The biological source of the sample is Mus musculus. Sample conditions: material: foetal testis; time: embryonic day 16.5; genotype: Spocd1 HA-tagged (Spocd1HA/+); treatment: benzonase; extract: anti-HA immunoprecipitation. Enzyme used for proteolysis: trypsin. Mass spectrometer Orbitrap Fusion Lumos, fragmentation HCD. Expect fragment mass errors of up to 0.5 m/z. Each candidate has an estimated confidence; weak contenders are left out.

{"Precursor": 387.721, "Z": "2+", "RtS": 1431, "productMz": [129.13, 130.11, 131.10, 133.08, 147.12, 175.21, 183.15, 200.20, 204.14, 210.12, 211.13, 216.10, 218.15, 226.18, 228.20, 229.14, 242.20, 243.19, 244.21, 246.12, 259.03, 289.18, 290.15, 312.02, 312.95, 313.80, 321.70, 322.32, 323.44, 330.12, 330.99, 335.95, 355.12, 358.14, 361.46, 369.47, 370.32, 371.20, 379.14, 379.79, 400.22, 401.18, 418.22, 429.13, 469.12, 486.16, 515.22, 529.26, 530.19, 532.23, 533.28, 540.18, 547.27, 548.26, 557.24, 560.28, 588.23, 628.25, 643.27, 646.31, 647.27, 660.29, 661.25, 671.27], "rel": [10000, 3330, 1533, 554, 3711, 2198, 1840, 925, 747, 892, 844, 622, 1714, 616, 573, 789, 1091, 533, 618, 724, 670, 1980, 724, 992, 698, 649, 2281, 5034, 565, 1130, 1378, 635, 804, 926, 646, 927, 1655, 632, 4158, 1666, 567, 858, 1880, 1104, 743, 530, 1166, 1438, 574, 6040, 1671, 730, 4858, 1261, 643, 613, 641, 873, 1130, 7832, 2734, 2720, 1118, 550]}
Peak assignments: {"147.12": "y(1) +K", "218.15": "y(2) +A", "289.18": "y(3) +A", "418.22": "y(4) +E", "547.27": "y(5) +E", "646.31": "y(6) +V", "228.20": "b(2) +KV", "486.16": "b(4) +EE", "557.24": "b(5) +A", "628.25": "b(6) +A", "129.13": "y(1)-H2O", "400.22": "y(4)-H2O", "401.18": "y(4)-NH3", "210.12": "b(2)-H2O", "540.18": "b(5)-NH3", "200.20": "a(2)", "529.26": "y(5)-H2O or a(5)", "379.14": "p-H2O++", "548.26": "y(5) M+1", "647.27": "y(6) M+1"}
Proposed sequence: KVEEAAK
Conf.: 0.99
Modifications: none | Formula: C33H59N9O12 | Explained intensity: 46% | Backbone bonds with an ion: 6 of 6 | From protein: SWI/SNF complex subunit SMARCC2 (Smarcc2, Q6PDG5) | Protein positions: 718-724 | Organism: Mus musculus | Observed mass: 773.427 Da | Order taken from the database: none